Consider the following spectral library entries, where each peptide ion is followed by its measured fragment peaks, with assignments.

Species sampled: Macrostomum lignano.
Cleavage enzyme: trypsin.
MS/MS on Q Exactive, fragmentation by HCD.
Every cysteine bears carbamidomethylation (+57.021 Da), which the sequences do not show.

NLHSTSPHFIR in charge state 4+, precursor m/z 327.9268
101.071 3
102.055 4
104.033 2
104.053 7
110.024 3
110.072 100 imm(H)
112.087 6 imm(R-NH3)
113.072 2
115.087 4
116.071 4
120.081 38 imm(F)
129.103 20
130.086 10
136.076 18
138.066 3
141.102 14
147.113 11
155.082 2
156.077 10
157.134 13
158.092 4 y1-NH3
159.058 3
159.113 11
161.092 7
162.103 2
166.061 14
166.086 4
169.097 8
169.134 8
171.077 3
175.119 45 y1
179.093 2
185.128 3
185.165 12
187.108 2
197.103 8 int HS-CO
197.129 2
201.123 3
204.135 2
207.124 3 int PH-CO
209.104 3
210.096 47
210.109 5
213.160 3
214.130 2
217.137 4
218.150 2
225.098 3 int HS
226.155 4
227.066 2
233.165 3
235.119 16 int PH
244.165 12
245.132 4
249.134 8
251.150 7 int LH
253.093 3
261.134 2
266.161 7
271.176 3 y2-NH3
280.141 2
285.134 9 int HF
286.669 28 y4^2
288.203 18 y2
291.661 3
298.151 7
303.145 9
303.214 10
306.157 3
331.140 10
335.195 24 y5^2
338.182 2 int LHS
341.194 7
346.678 2
348.167 3 b3-NH3
359.240 11
391.193 2
400.161 2
423.201 2 int TSPH
434.261 10
435.272 43 y3
459.199 7
472.327 3
476.224 2
477.209 2
540.259 2
572.330 20 y4
654.394 4
669.382 3 y5
Confidence: high, 98%

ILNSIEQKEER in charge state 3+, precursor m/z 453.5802
101.006 5
101.071 12 imm(Q)
102.055 13 imm(E)
103.021 11
104.017 4
110.071 17
112.087 5 imm(R-NH3)
115.021 9
115.050 4
115.087 5
116.017 4
116.071 4
118.032 5
120.081 18
123.988 5
129.066 4
129.102 57
130.086 10
132.011 5
133.043 19
134.027 4
134.993 7
136.076 26
141.066 6
141.102 14
142.032 4
143.016 4
143.118 19
144.048 10
147.113 15
155.081 5
157.061 4
158.092 6 y1-NH3
159.076 4
159.113 27
160.043 23
167.093 8
169.097 5
171.113 4
173.128 17
174.087 7
175.119 34 y1
176.020 18
177.102 4
178.053 100
180.049 8
183.113 8
184.072 4
185.129 5
185.165 4
186.123 6
187.108 12
192.014 6
193.097 8
194.030 12
197.128 4
199.180 29 a2
200.139 5
201.123 7
202.082 10
204.135 4
206.030 4
209.129 4
210.025 97
211.107 4
212.020 6
212.041 10
215.139 5
223.155 5
226.090 4
226.118 4
227.175 6 b2
228.134 10
233.165 4
235.144 4
241.997 16
243.116 36
246.124 6
254.150 4
258.145 4
297.155 9
304.161 13 y2
315.166 7
336.177 4 y5-H2O^2
338.181 5
400.240 4
400.698 6 y6-H2O^2
433.203 6 y3
466.246 5 y7^2
509.762 7 y8^2
558.269 6 y9-NH3^2
561.299 6 y4
566.782 8 y9^2
623.324 4 y10^2
655.318 5
689.357 9 y5
719.391 8
818.399 22 y6
931.485 6 y7
1018.515 7 y8
Confidence: high, 99%

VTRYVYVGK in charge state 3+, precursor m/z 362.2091
110.072 3
120.081 6
129.102 44 y1-H2O
130.086 15 y1-NH3
132.102 3
136.076 37 imm(Y)
147.113 20 y1
186.124 10 y2-H2O
187.108 5 y2-NH3
204.135 46 y2
222.124 17
235.144 6
251.047 100
296.184 21
303.203 12 y3
304.165 7
308.010 22
321.031 11
344.263 14
357.224 7 b3
466.266 10 y4
492.293 13 a4
493.275 20 y8^2
520.288 13 b4
619.355 5 b5
683.351 11
747.974 6
754.423 11 a6
782.421 7 b6
Confidence: high, 99%

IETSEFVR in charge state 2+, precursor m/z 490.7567
101.072 2
102.056 11 imm(E)
116.071 6
120.081 13 imm(F)
129.102 7
136.076 4
147.113 3
159.092 2
161.092 2 int TS-CO
167.080 2
171.076 3 int TS-H2O
171.113 2
175.119 27 y1
185.092 2
189.087 2 int TS
197.128 2
199.071 2 int SE-H2O
201.124 2
208.719 3
208.722 3
208.734 23
208.752 54
208.762 34
208.774 9
208.786 2
213.087 3 int ET-H2O
215.139 76 a2
217.082 2 int SE
218.150 3
231.099 2 int ET
231.112 2
235.107 3
243.134 37 b2
257.161 7 y2-NH3
274.187 4 y2
300.118 4 int ETS-H2O
303.372 4
318.129 7 int ETS
404.230 7 y3-NH3
421.256 21 y3
532.287 2 y4-H2O
550.298 11 y4
596.263 3
637.332 22 y5
694.349 7
720.370 3 y6-H2O
738.379 100 y6
752.352 4
849.412 18 y7-H2O
867.422 42 y7
Confidence: high, 99%

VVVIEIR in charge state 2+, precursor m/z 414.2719
101.072 1
104.053 5
110.072 5
112.076 1
112.088 2 imm(R-NH3)
116.017 1
116.071 1
120.081 26
129.103 9
130.065 2
130.086 2
132.102 3
133.043 2
136.076 8
143.118 4
147.113 5
155.082 1
156.113 2
158.092 6 y1-NH3
159.092 5
160.079 5
165.103 4
169.097 3
170.060 1
171.113 2
171.149 90 a2
173.129 2
175.119 21 y1
184.074 1
185.165 10 int VI-CO
187.144 2
197.129 1
199.144 39 b2
199.181 2
201.124 3
203.119 1
205.101 2
208.901 12
208.914 3
213.160 6 int VI
215.140 3 int IE-CO
220.155 1
228.134 1
243.134 4 int IE
246.181 3
270.193 2 y2-H2O
271.177 6 y2-NH3
284.160 1
288.203 37 y2
298.213 2 b3
323.182 2
342.202 5 int VIE
348.192 1
382.209 4
400.219 3 y3-NH3
417.246 17 y3
420.223 1
486.305 3
513.302 2 y4-NH3
530.330 33 y4
550.298 2
551.303 3
594.369 2
612.373 1 y5-NH3
629.399 100 y5
662.334 2
695.421 3
728.467 14 y6
731.410 2
Confidence: high, 99%